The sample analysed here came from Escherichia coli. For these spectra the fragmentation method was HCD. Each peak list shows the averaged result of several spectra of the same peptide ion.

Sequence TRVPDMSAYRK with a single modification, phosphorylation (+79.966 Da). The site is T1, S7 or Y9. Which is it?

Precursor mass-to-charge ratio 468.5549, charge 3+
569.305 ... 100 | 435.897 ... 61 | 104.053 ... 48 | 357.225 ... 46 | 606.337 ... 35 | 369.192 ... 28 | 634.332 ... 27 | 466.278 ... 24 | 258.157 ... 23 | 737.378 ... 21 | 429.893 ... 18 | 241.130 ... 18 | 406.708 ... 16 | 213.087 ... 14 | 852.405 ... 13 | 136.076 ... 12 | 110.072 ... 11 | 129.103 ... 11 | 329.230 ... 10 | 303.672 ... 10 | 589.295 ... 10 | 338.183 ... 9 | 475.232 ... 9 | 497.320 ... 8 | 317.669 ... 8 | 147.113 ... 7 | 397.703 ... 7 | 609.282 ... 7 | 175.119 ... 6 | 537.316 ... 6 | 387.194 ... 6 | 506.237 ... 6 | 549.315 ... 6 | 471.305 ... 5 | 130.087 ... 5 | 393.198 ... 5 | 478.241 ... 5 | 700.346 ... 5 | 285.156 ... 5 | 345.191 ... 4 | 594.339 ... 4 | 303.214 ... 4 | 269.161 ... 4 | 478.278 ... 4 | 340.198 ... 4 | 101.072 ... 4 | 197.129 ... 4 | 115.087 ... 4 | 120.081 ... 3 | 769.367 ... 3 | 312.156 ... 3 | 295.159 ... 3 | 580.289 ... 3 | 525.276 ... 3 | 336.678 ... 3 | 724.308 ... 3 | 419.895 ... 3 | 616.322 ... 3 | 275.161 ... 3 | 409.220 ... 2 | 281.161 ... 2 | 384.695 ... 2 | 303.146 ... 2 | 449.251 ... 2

The modification is assigned to S7: TRVPDMS[Phospho]AYRK. The assignment to S7 agrees with y4++ at 269.161, y3 at 466.278 and y4 at 537.316, while the assignment to Y9 does not. Looking at b2 at 258.157, b3 at 357.225 and b5 at 569.305, the match is with S7, not with T1.

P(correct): 99%
Labelled peaks: immonium M (104.053), y1-H2O (129.103), y1-NH3 (130.087), immonium Y (136.076), y1 (147.113), internal-VP (197.129), internal-PD (213.087), b2-NH3 (241.130), b2 (258.157), y4++ (269.161), b5++ (285.156), y2 (303.214), y5-H3PO4++ (303.672), internal-VPD (312.156), a3 (329.230), b3-NH3 (340.198), b3 (357.225), y6-H3PO4++ (369.192), precursor-H3PO4+++ (435.897), y3-NH3 (449.251), y3 (466.278), y8-H3PO4++ (475.232), y4 (537.316), b5 (569.305), b10-H3PO4++ (580.289), y5-H3PO4 (606.337), b6 (700.346), y6-H3PO4 (737.378), b7-H3PO4 (769.367), y7-H3PO4 (852.405)